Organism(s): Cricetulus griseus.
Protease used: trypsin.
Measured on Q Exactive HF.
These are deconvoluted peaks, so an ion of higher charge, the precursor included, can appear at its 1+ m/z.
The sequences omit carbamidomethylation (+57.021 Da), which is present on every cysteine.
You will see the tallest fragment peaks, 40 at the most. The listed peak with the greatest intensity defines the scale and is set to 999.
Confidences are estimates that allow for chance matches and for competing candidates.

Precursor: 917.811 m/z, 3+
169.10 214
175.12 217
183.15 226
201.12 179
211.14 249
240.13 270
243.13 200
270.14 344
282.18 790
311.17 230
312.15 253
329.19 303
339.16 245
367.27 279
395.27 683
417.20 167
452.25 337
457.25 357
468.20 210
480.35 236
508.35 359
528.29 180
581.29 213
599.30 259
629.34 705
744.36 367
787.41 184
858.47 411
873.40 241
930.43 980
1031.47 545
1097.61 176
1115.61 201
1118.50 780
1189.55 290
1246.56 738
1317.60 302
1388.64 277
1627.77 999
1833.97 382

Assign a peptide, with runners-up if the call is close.
SSLESIPLALLPAAAAGASTGEDTAGAGPR
Conf.: 99%

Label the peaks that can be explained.
169.10 → int. PA
175.12 → y1
183.15 → int. IP-CO
201.12 → int. SL
211.14 → int. IP
240.13 → int. PAA
243.13 → int. LE
270.14 → b3-H2O
282.18 → int. PLA
311.17 → int. PAAA
329.19 → y3
395.27 → int. IPLA
417.20 → b4
457.25 → y5
508.35 → int. PLALL
528.29 → y6
599.30 → b6-H2O
629.34 → y7
744.36 → y8
873.40 → y9
930.43 → y10
1031.47 → y11
1118.50 → y12
1189.55 → y13
1246.56 → y14
1317.60 → y15
1388.64 → y16
1627.77 → y19

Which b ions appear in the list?
b4.